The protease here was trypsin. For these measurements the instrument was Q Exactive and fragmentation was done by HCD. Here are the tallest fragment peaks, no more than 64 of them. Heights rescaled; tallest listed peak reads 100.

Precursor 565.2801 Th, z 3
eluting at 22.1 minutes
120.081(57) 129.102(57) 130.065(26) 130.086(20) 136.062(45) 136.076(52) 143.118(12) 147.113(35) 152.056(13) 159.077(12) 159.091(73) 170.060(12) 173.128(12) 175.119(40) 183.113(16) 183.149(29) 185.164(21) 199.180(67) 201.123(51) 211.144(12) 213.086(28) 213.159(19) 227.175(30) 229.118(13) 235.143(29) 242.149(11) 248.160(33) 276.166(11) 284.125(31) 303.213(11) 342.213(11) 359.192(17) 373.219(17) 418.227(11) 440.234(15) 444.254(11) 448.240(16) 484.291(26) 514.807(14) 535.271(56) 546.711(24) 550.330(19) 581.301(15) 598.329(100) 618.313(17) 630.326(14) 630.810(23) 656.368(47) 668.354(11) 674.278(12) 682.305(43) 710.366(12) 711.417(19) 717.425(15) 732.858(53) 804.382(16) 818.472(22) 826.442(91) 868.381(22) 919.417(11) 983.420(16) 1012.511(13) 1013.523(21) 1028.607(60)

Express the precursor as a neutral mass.
Computed: 1692.818 Da. Method: (m/z − 1.00728) × 3.

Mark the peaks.
147.113 is y1; 248.160 is y2; 448.240 is y4; 535.271 is y5; 682.305 is y6; 868.381 is y7; 983.420 is y8; 484.291 is b4; 598.329 is b5; 711.417 is b6; 826.442 is b7; 1012.511 is b8; 129.102 is y1-H2O; 130.086 is y1-NH3; 359.192 is y3-H2O; 804.382 is y7-CH4SO; 919.417 is y8-CH4SO; 120.081 is b2-NH3++; 581.301 is b5-NH3; 159.091 is immonium W

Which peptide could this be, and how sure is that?
VRIDNLDWM(+15.99)SAETK - secure

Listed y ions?
y1, y2, y4, y5, y6, y7 and y8.

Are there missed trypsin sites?
The number of missed sites is 1: after R2.

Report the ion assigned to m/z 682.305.
m/z 682.305: y6, the last 6 residues (MSAETK), charge 1+.

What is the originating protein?
Zinc metalloprotease (CCNA_03619, A0A0H3CCN8), residues 420 to 433.